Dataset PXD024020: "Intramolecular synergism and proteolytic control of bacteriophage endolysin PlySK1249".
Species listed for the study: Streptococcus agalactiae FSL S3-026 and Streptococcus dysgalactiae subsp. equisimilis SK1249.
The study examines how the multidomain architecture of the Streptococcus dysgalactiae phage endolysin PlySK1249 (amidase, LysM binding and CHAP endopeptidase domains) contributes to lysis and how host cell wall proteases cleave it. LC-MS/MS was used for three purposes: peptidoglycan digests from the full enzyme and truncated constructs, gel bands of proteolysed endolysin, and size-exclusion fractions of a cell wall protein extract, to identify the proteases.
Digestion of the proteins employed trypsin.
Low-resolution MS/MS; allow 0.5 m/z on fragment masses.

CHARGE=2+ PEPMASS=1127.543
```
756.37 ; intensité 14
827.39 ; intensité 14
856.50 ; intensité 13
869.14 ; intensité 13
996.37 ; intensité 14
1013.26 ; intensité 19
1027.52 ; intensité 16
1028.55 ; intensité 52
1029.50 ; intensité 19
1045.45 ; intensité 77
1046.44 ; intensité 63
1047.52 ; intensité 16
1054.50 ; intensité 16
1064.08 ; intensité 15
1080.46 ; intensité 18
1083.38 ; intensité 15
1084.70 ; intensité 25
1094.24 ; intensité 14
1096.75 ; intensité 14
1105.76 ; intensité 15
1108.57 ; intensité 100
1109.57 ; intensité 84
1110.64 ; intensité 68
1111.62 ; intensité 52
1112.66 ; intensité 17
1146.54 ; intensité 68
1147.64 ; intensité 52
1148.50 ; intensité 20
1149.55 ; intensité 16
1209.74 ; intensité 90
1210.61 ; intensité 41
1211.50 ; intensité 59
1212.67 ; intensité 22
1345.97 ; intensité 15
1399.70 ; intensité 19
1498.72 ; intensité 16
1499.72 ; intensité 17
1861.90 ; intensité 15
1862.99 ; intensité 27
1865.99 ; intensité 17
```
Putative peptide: GWFDPQNTVTPGVVSYIYPN
Match probability: 90%
Modified residues: none
Bond coverage: 5 of 19
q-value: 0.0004
Protein: Autolytic fibrinogen/fibronectin binding protein (afb, A0A0A1E769)
Location: 116-135
Neutral mass: 2253.071 Da
Peak labels:
| m/z | ion |
|---|---|
| 756.37 | y6 |
| 1108.57 | y10 |
| 1209.74 | y11 |
| 1045.45 | b9 |
| 1146.54 | b10 |
| 1399.70 | b13 |
| 1498.72 | b14 |
| 1861.90 | b17 |
| 827.39 | b7-H2O |
| 1027.52 | b9-H2O |
| 1028.55 | b9-NH3 |
| 1029.50 | b9-NH3 iso1 |
| 1046.44 | b9 iso1 |
| 1109.57 | y10 iso1 |
| 1147.64 | b10 iso1 |
| 1210.61 | y11 iso1 |
| 1499.72 | b14 iso1 |